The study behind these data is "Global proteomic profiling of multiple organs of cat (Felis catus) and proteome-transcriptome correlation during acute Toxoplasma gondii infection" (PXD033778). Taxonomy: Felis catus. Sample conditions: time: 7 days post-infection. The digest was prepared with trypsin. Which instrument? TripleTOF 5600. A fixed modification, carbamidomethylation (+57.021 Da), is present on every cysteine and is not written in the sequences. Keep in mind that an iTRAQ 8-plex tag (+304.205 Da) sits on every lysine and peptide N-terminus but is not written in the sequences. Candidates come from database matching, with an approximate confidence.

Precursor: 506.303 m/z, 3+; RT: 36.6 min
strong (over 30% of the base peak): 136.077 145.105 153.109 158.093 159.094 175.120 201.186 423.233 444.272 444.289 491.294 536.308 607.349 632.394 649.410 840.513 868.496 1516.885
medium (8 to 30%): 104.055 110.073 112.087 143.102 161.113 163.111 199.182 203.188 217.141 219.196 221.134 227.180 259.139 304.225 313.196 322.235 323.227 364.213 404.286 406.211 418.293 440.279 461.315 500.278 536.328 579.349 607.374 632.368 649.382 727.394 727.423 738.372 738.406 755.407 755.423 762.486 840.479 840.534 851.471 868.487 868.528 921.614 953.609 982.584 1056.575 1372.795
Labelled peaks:
- Imm-M, 104.055
- Imm-R-NH3, 112.087
- Imm-Y, 136.077
- y1-NH3, 158.093
- y1, 175.120
- y2-NH3, 259.139
- y3-NH3, 406.211
- y3, 423.233
- b1, 461.315
- b5^2, 491.294
- y4, 536.328
- b2-NH3, 607.349
- y5-NH3, 632.368
- y5, 649.410
- a3, 727.423
- b3-NH3, 738.406
- b3, 755.423
- y6, 762.486
- b4-NH3, 851.471
- b4, 868.496
- y8, 1056.575
Assignment: RYMILLFTR
Est. probability: 99%
PTMs: only the fixed ones
Calculated mass: 1515.8902 Da
Share of listed intensity explained: 40%
Cleavages seen: 6 of 8
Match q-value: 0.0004
Neutral mass: 1515.887 Da
Order not fixed by the main ion series: Y2-M3, F7-T8